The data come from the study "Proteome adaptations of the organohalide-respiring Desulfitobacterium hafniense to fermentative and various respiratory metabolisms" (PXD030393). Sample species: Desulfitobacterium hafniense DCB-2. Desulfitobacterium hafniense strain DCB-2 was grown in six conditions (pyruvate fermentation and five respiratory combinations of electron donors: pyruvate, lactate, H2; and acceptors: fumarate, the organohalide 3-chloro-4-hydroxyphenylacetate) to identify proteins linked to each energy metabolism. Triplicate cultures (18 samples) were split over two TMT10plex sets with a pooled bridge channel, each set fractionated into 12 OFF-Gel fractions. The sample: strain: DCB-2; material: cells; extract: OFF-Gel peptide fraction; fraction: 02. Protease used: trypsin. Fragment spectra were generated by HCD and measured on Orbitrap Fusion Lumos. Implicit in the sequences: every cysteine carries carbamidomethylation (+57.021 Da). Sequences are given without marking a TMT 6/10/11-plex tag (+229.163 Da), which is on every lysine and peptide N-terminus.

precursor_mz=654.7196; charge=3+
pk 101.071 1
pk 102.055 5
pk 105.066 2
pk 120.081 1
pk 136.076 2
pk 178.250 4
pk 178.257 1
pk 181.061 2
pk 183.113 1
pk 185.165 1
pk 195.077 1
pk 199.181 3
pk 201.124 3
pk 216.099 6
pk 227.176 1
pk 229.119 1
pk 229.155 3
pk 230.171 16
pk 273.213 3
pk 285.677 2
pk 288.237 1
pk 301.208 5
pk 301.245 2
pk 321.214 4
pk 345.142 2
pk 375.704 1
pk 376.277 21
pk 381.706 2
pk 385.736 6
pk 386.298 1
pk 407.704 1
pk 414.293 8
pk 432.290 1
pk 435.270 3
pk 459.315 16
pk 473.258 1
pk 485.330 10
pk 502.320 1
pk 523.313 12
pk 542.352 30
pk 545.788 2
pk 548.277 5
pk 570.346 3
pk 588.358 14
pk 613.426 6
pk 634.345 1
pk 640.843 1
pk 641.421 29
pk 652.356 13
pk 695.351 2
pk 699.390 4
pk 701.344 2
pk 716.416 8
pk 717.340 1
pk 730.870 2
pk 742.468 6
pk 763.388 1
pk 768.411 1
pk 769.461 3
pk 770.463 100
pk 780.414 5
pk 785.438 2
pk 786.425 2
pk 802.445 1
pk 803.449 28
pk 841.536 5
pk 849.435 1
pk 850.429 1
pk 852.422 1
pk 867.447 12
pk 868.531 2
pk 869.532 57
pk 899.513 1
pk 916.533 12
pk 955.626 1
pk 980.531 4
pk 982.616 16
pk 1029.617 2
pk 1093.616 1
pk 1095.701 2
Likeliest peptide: ALAGVEVIISQEM(ox)K
P(correct): 99%
Mass error: +4.9 ppm | Cleavages seen: 13 of 13 | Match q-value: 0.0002 | Protein's organism: Desulfitobacterium hafniense | Measured neutral mass: 1961.137 Da
What each peak is: 101.071 = imm. Q | 102.055 = imm. E | 183.113 = int. IS-H2O | 199.181 = int. II-CO | 201.124 = int. IS | 216.099 = int. SQ | 227.176 = int. II | 229.119 = int. VE | 230.171 = tag ion | 273.213 = a1 | 301.208 = b1 | 345.142 = int. SQE | 376.277 = y1 | 381.706 = y4-H2O++ | 386.298 = a2 | 414.293 = b2 | 459.315 = y2-CH4SO | 485.330 = b3 | 523.313 = y2 | 542.352 = b4 | 588.358 = y3-CH4SO | 613.426 = a5 | 634.345 = y3-H2O | 641.421 = b5 | 652.356 = y3 | 716.416 = y4-CH4SO | 742.468 = a6 | 763.388 = y4-NH3 | 770.463 = b6 | 780.414 = y4 | 803.449 = y5-CH4SO | 841.536 = a7 | 849.435 = y5-H2O | 850.429 = y5-NH3 | 867.447 = y5 | 869.532 = b7 | 916.533 = y6-CH4SO | 980.531 = y6 | 982.616 = b8 | 1029.617 = y7-CH4SO | 1093.616 = y7 | 1095.701 = b9